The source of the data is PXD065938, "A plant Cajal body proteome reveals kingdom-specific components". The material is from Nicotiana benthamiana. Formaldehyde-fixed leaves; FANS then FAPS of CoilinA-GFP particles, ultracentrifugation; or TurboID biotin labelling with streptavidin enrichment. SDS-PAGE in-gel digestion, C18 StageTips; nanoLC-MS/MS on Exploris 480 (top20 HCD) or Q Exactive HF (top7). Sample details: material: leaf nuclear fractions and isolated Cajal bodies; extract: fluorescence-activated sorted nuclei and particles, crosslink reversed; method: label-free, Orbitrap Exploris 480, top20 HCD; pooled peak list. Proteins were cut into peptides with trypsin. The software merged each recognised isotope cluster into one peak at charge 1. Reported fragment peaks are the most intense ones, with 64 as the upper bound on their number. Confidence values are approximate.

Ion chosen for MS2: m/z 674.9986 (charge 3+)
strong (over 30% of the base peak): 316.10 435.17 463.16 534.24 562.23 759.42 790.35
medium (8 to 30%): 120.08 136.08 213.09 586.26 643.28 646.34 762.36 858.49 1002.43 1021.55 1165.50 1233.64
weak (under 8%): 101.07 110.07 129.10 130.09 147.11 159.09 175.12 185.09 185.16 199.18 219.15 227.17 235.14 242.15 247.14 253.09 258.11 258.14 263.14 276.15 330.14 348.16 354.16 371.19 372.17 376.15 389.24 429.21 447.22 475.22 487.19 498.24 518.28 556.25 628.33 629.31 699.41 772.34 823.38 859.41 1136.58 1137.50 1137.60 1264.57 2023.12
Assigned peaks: 759.42 = y6, 790.35 = b7, 136.08 = imm Y, 1002.43 = b9, 646.34 = y5, 858.49 = y7, 213.09 = int. PD, 1165.50 = b10, 120.08 = imm F, 762.36 = a7, 643.28 = b6, 1233.64 = y10, 1021.55 = y8, 586.26 = b5, 147.11 = y1, 518.28 = y4, 371.19 = int. IQE, 487.19 = b4, 629.31 = y5-NH3, 376.15 = int. PDY, 129.10 = y1-H2O, 1136.58 = y9, 389.24 = y3, 1137.50 = a10, 276.15 = y2, 110.07 = imm H, 1264.57 = b11, 372.17 = b3, 235.14 = int. YV-CO, 772.34 = b7-H2O, 130.09 = y1-NH3, 242.15 = int. IQ, 185.09 = int. PD-CO, 258.14 = y2-H2O, 253.09 = int. HD, 475.22 = int. PDYV, 101.07 = imm Q, 628.33 = y5-H2O, 258.11 = int. QE, 263.14 = int. YV
Plausible peptides:
* SFHDVGFPDYVIQEIEK (confidence 0.99)
Formula: C94H135N21O29
Theoretical neutral mass: 2021.9735 Da
Share of listed intensity explained: 52%
Cleavages seen: 14 of 16
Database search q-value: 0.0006
Precursor neutral mass: 2021.974 Da